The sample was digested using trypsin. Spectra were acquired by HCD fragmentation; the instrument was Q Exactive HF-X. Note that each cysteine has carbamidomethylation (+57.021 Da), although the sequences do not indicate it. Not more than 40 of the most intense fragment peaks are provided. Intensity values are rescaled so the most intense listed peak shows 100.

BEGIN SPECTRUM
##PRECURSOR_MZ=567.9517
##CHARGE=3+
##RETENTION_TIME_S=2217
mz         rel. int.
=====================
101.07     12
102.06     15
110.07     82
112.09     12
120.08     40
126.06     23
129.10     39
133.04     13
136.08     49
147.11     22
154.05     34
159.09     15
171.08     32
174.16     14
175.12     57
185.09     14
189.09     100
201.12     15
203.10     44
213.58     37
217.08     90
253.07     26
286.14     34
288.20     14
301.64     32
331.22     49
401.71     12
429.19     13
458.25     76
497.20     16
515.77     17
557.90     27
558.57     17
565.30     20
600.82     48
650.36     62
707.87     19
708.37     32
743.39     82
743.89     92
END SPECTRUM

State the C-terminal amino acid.
R, arginine.

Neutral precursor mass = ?
A neutral mass of 1700.833 Da follows from (m/z − 1.00728) × 3.

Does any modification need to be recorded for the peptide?
No modification to report.

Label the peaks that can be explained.
175.12: y1 +R; 331.22: y2 +R; 401.71: y6^2; 458.25: y7^2 +L; 515.77: y8^2 +D; 565.30: y9^2 +V; 600.82: y10^2 +A; 650.36: y11^2 +V; 707.87: y12^2 +D; 743.39: y13^2 +A; 217.08: b2 +SE; 189.09: a2; 286.14: int. ADV; 102.06: imm(E); 112.09: imm(R-NH3); 708.37: y12^2 13C; 743.89: y13^2 13C

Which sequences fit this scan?
SEADVAVDLINEDRR (confident, 99%)

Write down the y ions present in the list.
y1, y2, y6, y7, y8, y9, y10, y11, y12 and y13.